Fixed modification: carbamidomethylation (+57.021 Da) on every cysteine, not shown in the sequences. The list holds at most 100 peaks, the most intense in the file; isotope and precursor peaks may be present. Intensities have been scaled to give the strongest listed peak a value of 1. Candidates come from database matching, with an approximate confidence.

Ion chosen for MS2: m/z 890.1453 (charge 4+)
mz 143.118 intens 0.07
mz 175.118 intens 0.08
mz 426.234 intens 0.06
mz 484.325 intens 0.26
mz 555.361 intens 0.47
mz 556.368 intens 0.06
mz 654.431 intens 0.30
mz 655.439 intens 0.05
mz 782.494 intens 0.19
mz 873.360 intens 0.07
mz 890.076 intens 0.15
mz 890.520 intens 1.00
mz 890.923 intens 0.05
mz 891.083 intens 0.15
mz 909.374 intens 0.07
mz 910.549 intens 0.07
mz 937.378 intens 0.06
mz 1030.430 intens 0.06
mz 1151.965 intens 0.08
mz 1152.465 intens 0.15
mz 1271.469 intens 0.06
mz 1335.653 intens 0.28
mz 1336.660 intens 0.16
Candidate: [Acetyl]-ATNEPEHEHRDEEEAGANEDEDTGAQVAPIVR
Posterior probability: 0.90
Other contenders: none in contention
Chemical formula: C144H221N45O61 | Monoisotopic mass: 3556.5575 Da | Error: -1.5 ppm | Share of listed intensity explained: 47% | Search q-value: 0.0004 | Species: Arabidopsis thaliana | Neutral mass: 3556.552 Da | Order not fixed by the main ion series: A1-E14, A15-G16, A17-D20, E21-T23, G24-A25, P29-V31
Labelled peaks: [(175.118, "y1"), (484.325, "y4"), (555.361, "y5"), (556.368, "y5 isotope"), (654.431, "y6"), (655.439, "y6 isotope"), (782.494, "y7"), (873.360, "b14 2+"), (910.549, "y9"), (937.378, "b16 2+"), (1151.965, "b20 2+"), (1152.465, "b20 2+ isotope")]

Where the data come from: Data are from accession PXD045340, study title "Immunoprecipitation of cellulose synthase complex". Source species: Arabidopsis thaliana. The sample: material: seedlings; genotype: expressing LTi6b-GFP; treatment: control bait LTi6b-GFP; time: 10 days old; extract: GFP-Trap immunoprecipitation, on-bead trypsin digest. Digest: trypsin. The measurements used Q Exactive as the mass spectrometer and HCD for fragmentation.